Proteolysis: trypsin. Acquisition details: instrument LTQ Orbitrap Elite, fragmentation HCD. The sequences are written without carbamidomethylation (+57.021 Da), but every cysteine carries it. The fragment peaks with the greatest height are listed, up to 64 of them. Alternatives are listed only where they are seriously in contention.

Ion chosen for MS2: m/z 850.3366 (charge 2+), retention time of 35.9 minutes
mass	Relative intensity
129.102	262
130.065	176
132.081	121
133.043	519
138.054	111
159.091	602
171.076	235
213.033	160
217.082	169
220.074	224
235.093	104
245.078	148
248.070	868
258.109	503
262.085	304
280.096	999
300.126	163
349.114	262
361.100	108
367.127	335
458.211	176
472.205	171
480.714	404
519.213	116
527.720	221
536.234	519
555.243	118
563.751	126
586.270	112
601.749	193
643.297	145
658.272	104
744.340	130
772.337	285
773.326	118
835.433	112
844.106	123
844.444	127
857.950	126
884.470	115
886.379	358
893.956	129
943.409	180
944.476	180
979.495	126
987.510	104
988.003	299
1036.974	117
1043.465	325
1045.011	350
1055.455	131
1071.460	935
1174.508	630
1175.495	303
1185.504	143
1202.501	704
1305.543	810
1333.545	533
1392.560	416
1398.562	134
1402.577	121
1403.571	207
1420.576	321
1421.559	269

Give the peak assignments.
133.043 -> imm. C(cam); 159.091 -> imm. W; 220.074 -> internal SC-28; 248.070 -> internal SC; 262.085 -> y2-18; 280.096 -> y2; 349.114 -> y3-18; 367.127 -> y3; 458.211 -> b3; 472.205 -> b8^2; 527.720 -> b9-17^2; 536.234 -> b9^2; 586.270 -> b4; 601.749 -> b10^2; 643.297 -> b5; 658.272 -> b11-18^2; 744.340 -> a6; 772.337 -> b6; 886.379 -> b7; 943.409 -> b8; 1043.465 -> a9; 1071.460 -> b9; 1174.508 -> a10; 1202.501 -> b10; 1305.543 -> a11; 1333.545 -> b11; 1398.562 -> y12; 1402.577 -> b12-18; 1403.571 -> b12-18+i; 1420.576 -> b12

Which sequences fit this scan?
1. WDRQGENGQMMSCT, 99%

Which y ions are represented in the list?
y2, y3 and y12.

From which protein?
Fibronectin (FN1, P02751), residues 2355 to 2368.